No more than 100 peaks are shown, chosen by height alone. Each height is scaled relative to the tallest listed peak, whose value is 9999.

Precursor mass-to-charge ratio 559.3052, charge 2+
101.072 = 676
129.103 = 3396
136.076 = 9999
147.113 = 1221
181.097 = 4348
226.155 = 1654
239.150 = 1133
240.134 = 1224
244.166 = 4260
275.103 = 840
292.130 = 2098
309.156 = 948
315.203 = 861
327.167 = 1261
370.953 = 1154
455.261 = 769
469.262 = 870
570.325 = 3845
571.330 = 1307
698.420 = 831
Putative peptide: YQQKPGTAPK
Certainty: high, 99%
Modified residues: none; Monoisotopic mass: 1116.5928 Da; Error: +2.8 ppm; Taxon: Equus caballus; Measured neutral mass: 1116.596 Da; Termini: one end was not made by the enzyme; Residues the ladder does not order: Y1-Q2, P5-T7
Fragment assignments: 147.11 [y(1)], 244.17 [y(2)], 315.20 [y(3)], 570.33 [y(6)], 698.42 [y(7)], 292.13 [b(2)], 129.10 [y(1)-H2O], 226.16 [y(2)-H2O], 455.26 [y(5)-H2O], 469.26 [y(9)-NH3 2+], 275.10 [b(2)-NH3], 327.17 [internal PGTA], 101.07 [imm Q], 136.08 [imm Y], 571.33 [y(6) iso1]

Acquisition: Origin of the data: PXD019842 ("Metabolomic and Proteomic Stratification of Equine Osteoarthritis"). Taxon: Equus caballus. Conditions of this sample: material: synovial fluid; extract: native (no depletion). Cleavage enzyme: trypsin. Instrument used: Q Exactive.